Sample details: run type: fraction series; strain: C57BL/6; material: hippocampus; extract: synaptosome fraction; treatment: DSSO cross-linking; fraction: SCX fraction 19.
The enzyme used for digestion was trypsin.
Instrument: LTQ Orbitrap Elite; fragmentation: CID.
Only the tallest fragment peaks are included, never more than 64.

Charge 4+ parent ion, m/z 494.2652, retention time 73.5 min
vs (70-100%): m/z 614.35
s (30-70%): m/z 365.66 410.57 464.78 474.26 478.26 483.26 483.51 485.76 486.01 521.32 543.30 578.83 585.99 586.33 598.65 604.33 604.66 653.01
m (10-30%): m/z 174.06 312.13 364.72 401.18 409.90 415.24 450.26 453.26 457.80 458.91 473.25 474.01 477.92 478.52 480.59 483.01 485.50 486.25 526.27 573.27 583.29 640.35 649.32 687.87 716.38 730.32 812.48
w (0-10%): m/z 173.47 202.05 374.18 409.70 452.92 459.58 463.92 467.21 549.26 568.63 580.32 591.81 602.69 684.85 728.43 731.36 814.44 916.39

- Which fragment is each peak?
  614.35 (y11^2+) | 578.83 (y10^2+) | 586.33 (y16^3+ isotope) | 585.99 (y16^3+) | 521.32 (y9^2+) | 365.66 (b6-17^2+) | 478.26 (y13^3+ isotope) | 464.78 (y8^2+) | 543.30 (b4) | 477.92 (y13^3+) | 583.29 (b5-17) | 415.24 (y7^2+) | 458.91 (y12^3+) | 526.27 (b4-17) | 730.32 (b6-17) | 364.72 (y6^2+) | 687.87 (y12^2+) | 716.38 (y13^2+) | 401.18 (b7-17^2+) | 409.90 (y11^3+) | 374.18 (b6^2+) | 728.43 (y6) | 916.39 (b8-17) | 467.21 (b8^2+) | 409.70 (b7^2+) | 814.44 (y15^2+)

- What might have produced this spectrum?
  1. W(diox)KPVGM(ox)ADLVTPEQVKK [0.90]

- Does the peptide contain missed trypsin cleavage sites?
  1 skipped, after K16.

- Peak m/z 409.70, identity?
  The peak at m/z 409.70 is assigned to b7^2+, which represents the first 7 residues (WKPVGMA), charge 2+.

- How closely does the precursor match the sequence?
  Expected m/z 494.2646; deviation +1.3 ppm.